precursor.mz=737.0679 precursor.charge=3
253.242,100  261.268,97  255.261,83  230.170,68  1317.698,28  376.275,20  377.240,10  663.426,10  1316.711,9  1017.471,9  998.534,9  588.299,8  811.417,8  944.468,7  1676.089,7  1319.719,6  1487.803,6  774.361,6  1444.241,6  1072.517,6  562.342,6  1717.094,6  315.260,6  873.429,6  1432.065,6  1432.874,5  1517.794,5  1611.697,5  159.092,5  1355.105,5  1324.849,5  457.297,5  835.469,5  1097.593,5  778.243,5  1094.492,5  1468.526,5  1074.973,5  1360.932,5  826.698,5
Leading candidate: (+229.16)-GWDEGVAQMSK(+229.16)GEK(+229.16)
Probability: 90%
Formula: C88[13C]12H160N21[15N]3O29S | Error: +0.1 ppm | Matched intensity: 22% | Bonds covered: 7 of 13 | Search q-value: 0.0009 | Source protein: peptidylprolyl isomerase (MGAL_10B090571, A0A8B6EBJ6) | Residues: 59-72 | Measured neutral mass: 2208.182 Da | Order not shown by the fragments: G1-D3, E4-G5, M9-K11, G12-E13
Fragment assignments:
253.242,100[unknown]  261.268,97[unknown]  255.261,83[unknown]  230.170,68[cleaved tag]  1317.698,28[unknown]  376.275,20[y(1)]  377.240,10[unknown]  663.426,10[unknown]  1316.711,9[unknown]  1017.471,9[unknown]  998.534,9[unknown]  588.299,8[b(3)]  811.417,8[unknown]  944.468,7[b(7)]  1676.089,7[unknown]  1319.719,6[unknown]  1487.803,6[unknown]  774.361,6[b(5)]  1444.241,6[unknown]  1072.517,6[b(8)]  562.342,6[y(3)]  1717.094,6[unknown]  315.260,6[unknown]  873.429,6[b(6)]  1432.065,6[unknown]  1432.874,5[unknown]  1517.794,5[unknown]  1611.697,5[unknown]  159.092,5[Imm-W]  1355.105,5[unknown]  1324.849,5[unknown]  457.297,5[unknown]  835.469,5[unknown]  1097.593,5[unknown]  778.243,5[unknown]  1094.492,5[unknown]  1468.526,5[unknown]  1074.973,5[unknown]  1360.932,5[unknown]  826.698,5[unknown]

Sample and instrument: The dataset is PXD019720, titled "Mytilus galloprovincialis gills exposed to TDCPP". The sample under study is from Mytilus galloprovincialis. The sample: run type: fraction series; material: gills; mixed conditions: control, solvent control (acetone) and TDCPP 10 µg/L at 7 and 28 days; extract: high pH reversed-phase peptide fraction; fraction: fraction 5. The digesting enzyme was trypsin. Run on LTQ Orbitrap Elite.